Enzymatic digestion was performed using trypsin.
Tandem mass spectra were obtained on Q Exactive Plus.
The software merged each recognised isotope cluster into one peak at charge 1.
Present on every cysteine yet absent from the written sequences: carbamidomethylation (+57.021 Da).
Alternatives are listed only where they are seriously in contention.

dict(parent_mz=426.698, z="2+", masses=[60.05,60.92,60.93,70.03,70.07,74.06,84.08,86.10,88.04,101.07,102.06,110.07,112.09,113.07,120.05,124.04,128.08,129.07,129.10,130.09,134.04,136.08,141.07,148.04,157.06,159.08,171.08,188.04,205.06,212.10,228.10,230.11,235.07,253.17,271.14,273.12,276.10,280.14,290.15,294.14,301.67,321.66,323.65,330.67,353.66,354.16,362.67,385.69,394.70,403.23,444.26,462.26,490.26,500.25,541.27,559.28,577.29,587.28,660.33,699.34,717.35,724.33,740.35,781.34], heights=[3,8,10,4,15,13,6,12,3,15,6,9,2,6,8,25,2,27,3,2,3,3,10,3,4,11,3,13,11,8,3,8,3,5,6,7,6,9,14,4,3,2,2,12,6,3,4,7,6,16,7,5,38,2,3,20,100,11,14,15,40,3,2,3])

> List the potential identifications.
#1 AGM(ox)SSLRD (0.99)

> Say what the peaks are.
134.04 -> y1; 290.15 -> y2; 403.23 -> y3; 490.26 -> y4; 577.29 -> y5; 724.33 -> y6; 362.67 -> y6++; 781.34 -> y7; 129.07 -> b2; 276.10 -> b3; 273.12 -> y2-NH3; 559.28 -> y5-H2O; 280.14 -> y5-H2O++; 660.33 -> y6-CH4SO; 330.67 -> y6-CH4SO++; 353.66 -> y6-H2O++; 354.16 -> y6-NH3++; 717.35 -> y7-CH4SO; 212.10 -> b3-CH4SO; 101.07 -> a2; 394.70 -> prec-CH4SO++; 205.06 -> int GM(ox); 235.07 -> int M(ox)S; 444.26 -> int SSLR; 60.05 -> immonium S; 86.10 -> immonium L/I; 88.04 -> immonium D; 112.09 -> immonium R-NH3

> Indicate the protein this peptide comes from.
T-complex protein 1 subunit zeta-2 (Cct6b, Q61390), residues 524 to 531.